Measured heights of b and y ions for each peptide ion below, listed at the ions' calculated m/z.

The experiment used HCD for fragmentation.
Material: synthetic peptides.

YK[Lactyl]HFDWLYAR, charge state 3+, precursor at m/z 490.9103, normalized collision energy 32
{175.119, 33} <y1>
{205.113, 5} <y3^2>
{246.156, 23} <y2>
{251.126, 4} <b3^2>
{261.655, 2} <y4^2>
{324.661, 1} <b4^2>
{364.187, 8} <b2>
{382.174, 19} <b5^2>
{409.219, 100} <y3>
{412.208, 1} <y6^2>
{475.214, 12} <b6^2>
{501.246, 19} <b3>
{522.303, 47} <y4>
{531.756, 1} <b7^2>
{554.272, 4} <y8^2>
{613.287, 1} <b8^2>
{648.314, 3} <b4>
{654.330, 7} <y9^2>
{708.383, 15} <y5>
{763.341, 26} <b5>
{823.410, 7} <y6>
{949.420, 14} <b6>
{970.478, 2} <y7>
{1062.504, 1} <b7>
{1107.537, 1} <y8>

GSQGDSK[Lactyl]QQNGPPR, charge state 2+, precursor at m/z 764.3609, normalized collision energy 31
{145.061, 22} <b2>
{175.119, 100} <y1>
{273.119, 10} <b3>
{330.141, 32} <b4>
{369.224, 68} <y3>
{426.246, 86} <y4>
{445.168, 5} <b5>
{540.289, 39} <y5>
{628.305, 11} <y11^2>
{628.779, 6} <b12^2>
{668.347, 61} <y6>
{692.334, 22} <y12^2>
{796.406, 43} <y7>
{996.522, 11} <y8>
{1083.554, 51} <y9>
{1198.581, 19} <y10>
{1255.603, 19} <y11>

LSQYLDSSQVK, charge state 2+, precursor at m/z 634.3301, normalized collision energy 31
{147.113, 39} <y1>
{201.123, 47} <b2>
{246.181, 15} <y2>
{329.182, 12} <b3>
{374.240, 1} <y3>
{388.711, 2} <y7^2>
{461.272, 15} <y4>
{492.245, 16} <b4>
{534.272, 13} <y9^2>
{548.304, 46} <y5>
{577.788, 3} <y10^2>
{605.329, 1} <b5>
{663.331, 70} <y6>
{720.356, 2} <b6>
{776.415, 85} <y7>
{939.478, 100} <y8>
{1067.537, 11} <y9>
{1154.569, 19} <y10>

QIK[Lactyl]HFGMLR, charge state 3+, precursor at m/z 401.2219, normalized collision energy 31
{175.119, 21} <y1>
{210.125, 1} <y3^2>
{242.150, 2} <b2>
{288.203, 18} <y2>
{312.170, 14} <y5^2>
{380.700, 52} <y6^2>
{419.243, 21} <y3>
{442.266, 2} <b3>
{476.265, 100} <y4>
{480.758, 43} <y7^2>
{514.273, 3} <b8^2>
{537.300, 6} <y8^2>
{579.325, 1} <b4>
{623.333, 64} <y5>
{760.392, 14} <y6>
{960.508, 1} <y7>
{1027.539, 1} <b8>

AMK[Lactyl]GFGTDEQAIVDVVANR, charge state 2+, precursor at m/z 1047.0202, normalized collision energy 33
{175.119, 28} <y1>
{203.085, 9} <b2>
{289.162, 20} <y2>
{360.199, 70} <y3>
{403.201, 47} <b3>
{459.267, 66} <y4>
{460.222, 19} <b4>
{558.336, 94} <y5>
{607.291, 7} <b5>
{664.312, 4} <b6>
{673.363, 72} <y6>
{765.360, 2} <b7>
{772.431, 90} <y7>
{880.387, 2} <b8>
{885.515, 56} <y8>
{902.943, 5} <b17^2>
{956.552, 70} <y9>
{1009.430, 2} <b9>
{1084.611, 41} <y10>
{1137.488, 2} <b10>
{1208.525, 5} <b11>
{1213.654, 47} <y11>
{1328.680, 52} <y12>
{1429.728, 33} <y13>
{1486.750, 100} <y14>
{1633.818, 28} <y15>
{1690.839, 71} <y16>
{1890.956, 2} <y17>

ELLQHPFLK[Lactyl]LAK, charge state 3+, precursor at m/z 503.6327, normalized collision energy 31
{147.113, 53} <y1>
{166.121, 1} <y3^2>
{218.150, 19} <y2>
{243.134, 13} <b2>
{331.234, 13} <y3>
{444.781, 32} <y7^2>
{513.311, 27} <y8^2>
{531.350, 18} <y4>
{577.340, 11} <y9^2>
{633.882, 27} <y10^2>
{644.434, 18} <y5>
{690.424, 8} <y11^2>
{791.503, 8} <y6>
{888.555, 100} <y7>
{978.541, 1} <b8>
{1025.614, 10} <y8>

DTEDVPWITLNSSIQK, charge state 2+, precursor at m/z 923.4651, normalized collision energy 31
{147.113, 69} <y1>
{217.082, 19} <b2>
{275.171, 21} <y2>
{346.124, 4} <b3>
{461.151, 69} <b4>
{475.287, 28} <y4>
{562.320, 3} <y5>
{643.859, 7} <y11^2>
{657.273, 17} <b6>
{890.494, 30} <y8>
{1189.658, 32} <y10>
{1286.710, 100} <y11>

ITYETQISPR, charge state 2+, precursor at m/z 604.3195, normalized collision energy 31
{175.119, 36} <y1>
{215.139, 52} <b2>
{272.172, 21} <y2>
{351.201, 4} <y6^2>
{359.204, 49} <y3>
{378.202, 2} <b3>
{472.288, 32} <y4>
{497.254, 4} <y8^2>
{507.245, 4} <b4>
{600.346, 22} <y5>
{701.394, 72} <y6>
{736.351, 3} <b6>
{830.437, 53} <y7>
{849.435, 1} <b7>
{993.500, 100} <y8>
{1094.548, 44} <y9>